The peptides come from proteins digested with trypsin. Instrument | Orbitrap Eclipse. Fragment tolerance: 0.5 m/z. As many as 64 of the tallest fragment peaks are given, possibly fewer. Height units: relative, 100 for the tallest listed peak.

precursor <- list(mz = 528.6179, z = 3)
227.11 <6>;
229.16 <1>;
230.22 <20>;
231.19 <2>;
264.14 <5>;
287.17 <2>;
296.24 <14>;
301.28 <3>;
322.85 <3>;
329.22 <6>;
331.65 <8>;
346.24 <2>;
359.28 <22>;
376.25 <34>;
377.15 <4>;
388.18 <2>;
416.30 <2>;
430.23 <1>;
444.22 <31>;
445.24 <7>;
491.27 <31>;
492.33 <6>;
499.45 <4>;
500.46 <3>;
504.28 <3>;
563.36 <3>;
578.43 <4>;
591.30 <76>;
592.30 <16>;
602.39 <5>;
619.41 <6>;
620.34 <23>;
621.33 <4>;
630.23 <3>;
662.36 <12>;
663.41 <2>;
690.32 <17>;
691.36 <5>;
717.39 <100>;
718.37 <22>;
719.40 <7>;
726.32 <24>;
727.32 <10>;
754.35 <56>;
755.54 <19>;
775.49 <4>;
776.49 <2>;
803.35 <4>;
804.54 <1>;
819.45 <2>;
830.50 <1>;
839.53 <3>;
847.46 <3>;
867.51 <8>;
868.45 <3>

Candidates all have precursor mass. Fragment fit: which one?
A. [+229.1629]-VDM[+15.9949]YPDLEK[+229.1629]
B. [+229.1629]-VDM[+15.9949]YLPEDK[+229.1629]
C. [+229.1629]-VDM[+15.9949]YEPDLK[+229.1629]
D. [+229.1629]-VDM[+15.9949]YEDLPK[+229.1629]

Candidate B. The b and y ion matches total 6 for A, 11 for B, 6 for C and 6 for D.

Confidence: 99%
Identified fragments: b3^2+ = 296.24; a1 = 301.28; b1 = 329.22; y4^2+ or y1-NH3 = 359.28; y1 = 376.25; y1 M+1 = 377.15; b2 = 444.22; b2 M+1 = 445.24; y2 = 491.27; y2 M+1 = 492.33; a3 = 563.36; b3 = 591.30; b3 M+1 = 592.30; y3-H2O = 602.39; y3 = 620.34; y3 M+1 = 621.33; y4 = 717.39; y4 M+1 = 718.37; a4 = 726.32; b4 = 754.35; b4 M+1 = 755.54; y5 = 830.50; b5 = 867.51; b5 M+1 = 868.45